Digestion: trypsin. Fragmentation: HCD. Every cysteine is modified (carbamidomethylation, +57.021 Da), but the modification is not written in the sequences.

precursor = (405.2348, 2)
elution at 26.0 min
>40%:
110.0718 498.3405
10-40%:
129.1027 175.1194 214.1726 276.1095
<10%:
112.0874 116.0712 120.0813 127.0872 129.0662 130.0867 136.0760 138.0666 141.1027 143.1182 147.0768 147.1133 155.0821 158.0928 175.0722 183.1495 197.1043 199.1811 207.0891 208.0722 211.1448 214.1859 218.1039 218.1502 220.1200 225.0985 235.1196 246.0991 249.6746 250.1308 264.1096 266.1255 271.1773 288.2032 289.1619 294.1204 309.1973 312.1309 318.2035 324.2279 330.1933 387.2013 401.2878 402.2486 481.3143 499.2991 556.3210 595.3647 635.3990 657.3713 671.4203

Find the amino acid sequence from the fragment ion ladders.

A precursor at m/z 405.2348 with charge 2+ means a neutral mass of 808.455 Da.

In the y series, reading runs from the C-terminus and begins at water plus a proton (19.018):
y1 175.1194: +156.1016 = R
y2 288.2032: +113.0838 = L/I
y3 401.2878: +113.0846 = L/I
y4 498.3405: +97.0527 = P
y5 635.3990: +137.0585 = H
How far from the last y ion to MH+? 174.06 = a gap consistent with S + S

b ions: N-terminus first, starting mass one proton (1.007):
b2 175.0722: +174.0649 = a gap consistent with S + S
b3 312.1309: +137.0587 = H

Sequence with mass gaps: [174.0649 Da]HPLLR. Leu and Ile weigh the same, so both are written L.

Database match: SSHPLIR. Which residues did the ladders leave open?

Gap 174.0649 -> SS (174.064)
Calculated mass 808.456 Da; observed 808.455 Da.

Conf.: confident
Assigned peaks: 498.3405 -> y4, 110.0718 -> imm(H), 175.1194 -> y1, 211.1448 -> int PL, 481.3143 -> y4-NH3, 294.1204 -> b3-H2O, 635.3990 -> y5, 183.1495 -> int PL-CO, 312.1309 -> b3, 271.1773 -> y2-NH3, 225.0985 -> int SH, 401.2878 -> y3, 158.0928 -> y1-NH3, 235.1196 -> int HP, 147.0768 -> a2, 288.2032 -> y2, 175.0722 -> b2, 324.2279 -> int PLI, 249.6746 -> y4²⁺, 112.0874 -> imm(R-NH3), 207.0891 -> int SH-H2O, 197.1043 -> int SH-CO, 318.2035 -> y5²⁺